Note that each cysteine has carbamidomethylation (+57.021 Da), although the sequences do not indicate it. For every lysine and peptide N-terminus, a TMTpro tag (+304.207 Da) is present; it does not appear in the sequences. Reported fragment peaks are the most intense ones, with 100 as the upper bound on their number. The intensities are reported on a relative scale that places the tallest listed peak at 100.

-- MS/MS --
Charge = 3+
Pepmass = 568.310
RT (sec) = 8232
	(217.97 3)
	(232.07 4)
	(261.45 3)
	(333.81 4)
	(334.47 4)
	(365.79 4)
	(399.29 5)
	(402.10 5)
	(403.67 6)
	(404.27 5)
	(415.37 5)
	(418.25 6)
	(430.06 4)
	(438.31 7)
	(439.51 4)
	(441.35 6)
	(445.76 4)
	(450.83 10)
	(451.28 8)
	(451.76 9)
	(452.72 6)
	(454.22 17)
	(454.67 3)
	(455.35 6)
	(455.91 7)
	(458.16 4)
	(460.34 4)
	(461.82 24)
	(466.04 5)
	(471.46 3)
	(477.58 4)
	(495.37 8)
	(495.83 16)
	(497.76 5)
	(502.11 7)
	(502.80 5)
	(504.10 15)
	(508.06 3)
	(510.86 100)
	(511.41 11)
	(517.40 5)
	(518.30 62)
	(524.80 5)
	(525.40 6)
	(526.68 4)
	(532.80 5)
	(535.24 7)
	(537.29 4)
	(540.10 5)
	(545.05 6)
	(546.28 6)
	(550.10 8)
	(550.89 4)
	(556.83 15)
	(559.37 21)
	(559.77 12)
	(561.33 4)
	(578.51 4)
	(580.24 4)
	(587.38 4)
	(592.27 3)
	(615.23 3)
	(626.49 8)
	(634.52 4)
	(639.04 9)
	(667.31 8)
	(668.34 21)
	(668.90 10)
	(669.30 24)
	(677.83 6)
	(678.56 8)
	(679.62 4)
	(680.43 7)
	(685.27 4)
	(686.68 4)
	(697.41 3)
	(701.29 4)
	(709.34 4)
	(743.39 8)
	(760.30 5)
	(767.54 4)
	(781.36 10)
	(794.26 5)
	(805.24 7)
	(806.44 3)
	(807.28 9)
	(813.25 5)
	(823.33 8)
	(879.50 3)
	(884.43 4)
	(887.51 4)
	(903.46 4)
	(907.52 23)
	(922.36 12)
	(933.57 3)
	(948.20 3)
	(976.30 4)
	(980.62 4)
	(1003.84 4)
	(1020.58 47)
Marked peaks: 418.25 [b1+] | 461.82 [b5++] | 504.10 [y5-NH3+] | 517.40 [b2+] | 518.30 [b6++] | 668.34 [y6+] | 668.90 [b9-H2O++] | 680.43 [b3+] | 781.36 [y7+] | 807.28 [b11++] | 922.36 [b5+]
Leading candidate: LVYQNIFTAMQA - likely, 80%; something unlisted - unlikely, 20%
Neutral mass: 1701.908 Da

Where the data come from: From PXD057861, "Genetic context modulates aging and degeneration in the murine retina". Source organism: Mus musculus. Conditions of this sample: material: retina; mixed conditions: nine mouse strains at 4, 12 and 18 months, both sexes, plus pooled carrier channel. Proteins were proteolysed with trypsin. For these measurements the instrument was Orbitrap Eclipse and fragmentation was done by CID. The fragment scans are low resolution (about ±0.5 m/z).